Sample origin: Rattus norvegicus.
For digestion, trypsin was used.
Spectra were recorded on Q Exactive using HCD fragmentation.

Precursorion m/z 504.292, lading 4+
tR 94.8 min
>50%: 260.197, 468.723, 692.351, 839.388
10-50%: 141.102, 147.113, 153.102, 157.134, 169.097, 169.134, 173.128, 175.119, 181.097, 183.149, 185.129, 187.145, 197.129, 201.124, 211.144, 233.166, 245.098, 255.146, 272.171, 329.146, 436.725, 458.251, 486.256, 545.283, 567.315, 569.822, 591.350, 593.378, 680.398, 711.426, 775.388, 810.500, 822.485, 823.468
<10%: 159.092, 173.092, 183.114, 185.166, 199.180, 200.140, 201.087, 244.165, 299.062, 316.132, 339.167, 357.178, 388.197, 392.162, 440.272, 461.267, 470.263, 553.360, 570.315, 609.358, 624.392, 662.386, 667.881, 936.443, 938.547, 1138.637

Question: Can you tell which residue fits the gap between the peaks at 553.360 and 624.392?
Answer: The step is 71.032; alanine (A) has residue mass 71.037 and matches it.

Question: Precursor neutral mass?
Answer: Take the m/z, subtract 1.00728, multiply what remains by 4, and you get 2013.139 Da.

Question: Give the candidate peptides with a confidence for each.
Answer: IPLPTSAPVAEQVSALHKR
Match probability: 0.99

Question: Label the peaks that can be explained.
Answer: y1 = 175.12, a2 = 183.15, b2 = 211.14, y3 = 440.27, y8-NH3++ = 461.27, y4 = 553.36, y10++ = 569.82, b6-H2O = 591.35, b6 = 609.36, y5 = 624.39, b7-H2O = 662.39, y12++ = 667.88, b7 = 680.40, y6 = 711.43, y7 = 810.50, y8 = 938.55, y10 = 1138.64
Likely interfering peptide: APM(ox)FSWPR (2+, m/z 504.24): b2 = 169.10, y2 = 272.17, b3 = 316.13, y3 = 458.25, y4 = 545.28, y5 = 692.35, y6 = 839.39, y7 = 936.44